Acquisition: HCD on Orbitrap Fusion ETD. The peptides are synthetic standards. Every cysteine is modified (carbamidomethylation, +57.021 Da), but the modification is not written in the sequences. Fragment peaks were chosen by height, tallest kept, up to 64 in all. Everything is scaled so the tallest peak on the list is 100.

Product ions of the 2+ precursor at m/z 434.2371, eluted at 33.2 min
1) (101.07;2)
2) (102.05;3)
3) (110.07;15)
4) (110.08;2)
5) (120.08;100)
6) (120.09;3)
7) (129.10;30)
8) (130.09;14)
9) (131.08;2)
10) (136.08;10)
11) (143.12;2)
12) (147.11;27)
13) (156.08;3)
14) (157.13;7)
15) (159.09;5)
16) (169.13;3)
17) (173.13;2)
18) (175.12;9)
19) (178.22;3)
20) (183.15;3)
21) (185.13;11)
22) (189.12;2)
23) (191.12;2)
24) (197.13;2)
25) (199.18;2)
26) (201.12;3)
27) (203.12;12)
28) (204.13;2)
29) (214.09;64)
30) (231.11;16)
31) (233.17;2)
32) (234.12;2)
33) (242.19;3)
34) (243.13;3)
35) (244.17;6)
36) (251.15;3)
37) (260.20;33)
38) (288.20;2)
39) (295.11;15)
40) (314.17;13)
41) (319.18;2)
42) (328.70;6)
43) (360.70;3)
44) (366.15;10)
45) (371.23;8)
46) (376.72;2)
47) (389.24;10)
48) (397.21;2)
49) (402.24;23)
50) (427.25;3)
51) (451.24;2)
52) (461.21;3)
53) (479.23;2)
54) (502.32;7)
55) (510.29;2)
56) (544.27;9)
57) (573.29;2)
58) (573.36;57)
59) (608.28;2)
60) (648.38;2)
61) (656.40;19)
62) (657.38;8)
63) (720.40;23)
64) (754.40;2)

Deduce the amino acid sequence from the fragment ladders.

At charge 2+, a precursor m/z of 434.2371 gives a neutral mass of 866.460 Da.

Here is the y series, read from the C-terminus and starting from water plus a proton (19.018):
y1 147.11: +128.09 = K
y2 260.20: +113.09 = L/I
y3 389.24: +129.04 = E
y4 502.32: +113.08 = L/I
y5 573.36: +71.04 = A
y6 720.40: +147.04 = M(+15.99)
The whole peptide (MH+) lies 147.07 above the last y ion, matching F

The b series is read from the N-terminus and starts from a proton (1.007):
b2 295.11: +294.10 = possibly F + M(+15.99), or M + Y
b3 366.15: +71.04 = A
b4 479.23: +113.08 = L/I
Subtracting water and the last b ion from MH+: 370.23 = a gap that this step does not resolve

The matching peptide is FM[+15.9949]ALELK; 866.457 Da is its calculated mass. The ladders do not distinguish L from I.

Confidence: near certain, 99%
Assigned peaks: 147.11 -> y1 | 260.20 -> y2 | 389.24 -> y3 | 502.32 -> y4 | 573.36 -> y5 | 720.40 -> y6 | 360.70 -> y6 2+ | 295.11 -> b2 | 366.15 -> b3 | 479.23 -> b4 | 129.10 -> y1-H2O | 130.09 -> y1-NH3 | 242.19 -> y2-H2O | 371.23 -> y3-H2O | 656.40 -> y6-CH4SO | 328.70 -> y6-CH4SO 2+ | 231.11 -> b2-CH4SO | 544.27 -> b5-CH4SO | 451.24 -> a4 | 402.24 -> precursor-CH4SO 2+ | 157.13 -> AL-CO internal | 185.13 -> AL internal | 243.13 -> LE internal | 314.17 -> ALE internal | 427.25 -> ALEL internal | 461.21 -> M[+15.9949]ALE internal | 102.05 -> imm(E) | 120.08 -> imm(F)